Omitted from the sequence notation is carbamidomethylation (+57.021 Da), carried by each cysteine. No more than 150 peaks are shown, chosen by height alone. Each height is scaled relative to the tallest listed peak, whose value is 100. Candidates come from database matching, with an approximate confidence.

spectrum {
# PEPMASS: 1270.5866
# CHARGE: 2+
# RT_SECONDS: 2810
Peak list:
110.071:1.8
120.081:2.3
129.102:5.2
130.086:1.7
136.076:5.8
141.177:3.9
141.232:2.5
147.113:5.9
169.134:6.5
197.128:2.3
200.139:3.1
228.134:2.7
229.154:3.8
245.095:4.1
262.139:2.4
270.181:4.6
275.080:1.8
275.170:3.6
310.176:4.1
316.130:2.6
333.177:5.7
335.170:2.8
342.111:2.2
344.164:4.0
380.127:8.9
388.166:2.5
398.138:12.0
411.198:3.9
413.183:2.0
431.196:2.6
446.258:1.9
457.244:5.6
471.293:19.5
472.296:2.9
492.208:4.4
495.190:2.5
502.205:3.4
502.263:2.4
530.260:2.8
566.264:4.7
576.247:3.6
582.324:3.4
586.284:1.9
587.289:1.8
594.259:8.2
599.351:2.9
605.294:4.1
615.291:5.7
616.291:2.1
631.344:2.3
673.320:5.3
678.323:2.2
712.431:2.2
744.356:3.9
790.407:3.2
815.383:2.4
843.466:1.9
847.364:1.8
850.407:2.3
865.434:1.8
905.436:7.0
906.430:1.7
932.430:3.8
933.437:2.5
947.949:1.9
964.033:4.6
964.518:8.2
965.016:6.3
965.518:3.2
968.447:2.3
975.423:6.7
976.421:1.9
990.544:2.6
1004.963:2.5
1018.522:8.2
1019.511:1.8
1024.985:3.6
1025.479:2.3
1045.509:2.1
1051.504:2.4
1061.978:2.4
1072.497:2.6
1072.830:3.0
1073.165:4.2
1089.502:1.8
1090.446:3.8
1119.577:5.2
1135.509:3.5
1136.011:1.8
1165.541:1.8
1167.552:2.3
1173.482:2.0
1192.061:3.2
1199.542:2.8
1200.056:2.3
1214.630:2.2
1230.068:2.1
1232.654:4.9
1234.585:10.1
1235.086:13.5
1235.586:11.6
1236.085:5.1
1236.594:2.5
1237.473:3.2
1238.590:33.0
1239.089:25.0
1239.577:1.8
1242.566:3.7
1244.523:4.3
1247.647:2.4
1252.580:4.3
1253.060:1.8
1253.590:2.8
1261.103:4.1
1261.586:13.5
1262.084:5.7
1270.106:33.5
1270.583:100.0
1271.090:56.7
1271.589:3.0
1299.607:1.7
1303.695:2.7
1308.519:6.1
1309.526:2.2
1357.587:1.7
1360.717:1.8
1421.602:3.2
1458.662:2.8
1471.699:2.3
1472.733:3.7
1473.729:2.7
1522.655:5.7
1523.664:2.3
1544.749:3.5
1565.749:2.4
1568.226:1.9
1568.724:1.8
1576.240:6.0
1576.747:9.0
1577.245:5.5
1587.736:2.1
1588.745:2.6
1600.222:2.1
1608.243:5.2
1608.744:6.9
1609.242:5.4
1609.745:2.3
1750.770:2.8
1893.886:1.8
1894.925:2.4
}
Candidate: AAGYELGKDITLAM(+15.99)DCAASEFYK 0.99
Calculated monoisotopic mass: 2539.1611 Da; Mass error: -1.0 ppm; Share of listed intensity explained: 48%; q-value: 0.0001; Neutral mass: 2539.159 Da
Matched peaks: immonium F 120.081 | y1-H2O 129.102 | y1-NH3 130.086 | immonium Y 136.076 | y1 147.113 | y2 310.176 | y3 457.244 | b5 492.208 | y4 586.284 | b6 605.294 | y5 673.320 | y6 744.356 | b8 790.407 | y7 815.383 | b9 905.436 | y17++ 968.447 | y8 975.423 | y8 M+1 976.421 | b10 1018.522 | y18++ 1024.985 | y18++ M+1 1025.479 | y19++ 1089.502 | y9 1090.446 | b11 1119.577 | y21-CH4SO++ 1167.552 | y10-CH4SO 1173.482 | y21++ 1199.542 | b12-H2O 1214.630 | b12 1232.654 | y10 1237.473 | prec-CH4SO++ 1238.590 | prec-CH4SO++ M+1 1239.089 | y11-CH4SO 1244.523 | prec-H2O++ 1261.586 | prec-H2O++ M+1 1262.084 | prec++ 1270.583 | prec++ M+1 1271.090 | prec++ M+2 1271.589 | b13 1303.695 | y11 1308.519 | y11 M+1 1309.526 | y12 1421.602 | y13-CH4SO 1458.662 | y13 1522.655 | y13 M+1 1523.664 | b15 1565.749 | y15 1750.770

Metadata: Digestion protease: trypsin. Which instrument and fragmentation? Orbitrap Exploris 480 and HCD.